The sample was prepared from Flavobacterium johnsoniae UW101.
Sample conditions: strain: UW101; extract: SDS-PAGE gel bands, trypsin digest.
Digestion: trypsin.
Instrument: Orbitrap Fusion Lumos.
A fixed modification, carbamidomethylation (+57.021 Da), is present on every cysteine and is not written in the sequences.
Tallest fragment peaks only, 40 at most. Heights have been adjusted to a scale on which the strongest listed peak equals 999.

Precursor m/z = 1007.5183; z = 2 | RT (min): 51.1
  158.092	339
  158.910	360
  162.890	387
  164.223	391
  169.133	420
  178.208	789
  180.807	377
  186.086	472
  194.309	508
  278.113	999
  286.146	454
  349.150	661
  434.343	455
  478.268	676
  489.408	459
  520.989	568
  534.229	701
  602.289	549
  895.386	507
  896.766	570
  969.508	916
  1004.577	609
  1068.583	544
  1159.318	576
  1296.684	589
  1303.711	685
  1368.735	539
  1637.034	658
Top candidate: YNANALADIVTLNYAM(ox)LK (confidence 90%)
Elemental formula: C90H144N22O28S; Theoretical neutral mass: 2013.0241 Da; Mass error: -1.0 ppm; Matched intensity: 36%; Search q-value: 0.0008; Protein's organism: Flavobacterium johnsoniae; Order not fixed by the main ion series: Y1-N2, N4-A5, L6-A7, D8-I9, T11-Y14, A15-K18
Fragment matches:
  158.092	339 ?
  158.910	360 ?
  162.890	387 ?
  164.223	391 ?
  169.133	420 ?
  178.208	789 ?
  180.807	377 ?
  186.086	472 ?
  194.309	508 ?
  278.113	999 b2
  286.146	454 ?
  349.150	661 b3
  434.343	455 ?
  478.268	676 y4
  489.408	459 ?
  520.989	568 ?
  534.229	701 b5
  602.289	549 ?
  895.386	507 ?
  896.766	570 ?
  969.508	916 y8
  1004.577	609 y9-64
  1068.583	544 y9
  1159.318	576 ?
  1296.684	589 y11
  1303.711	685 ?
  1368.735	539 ?
  1637.034	658 ?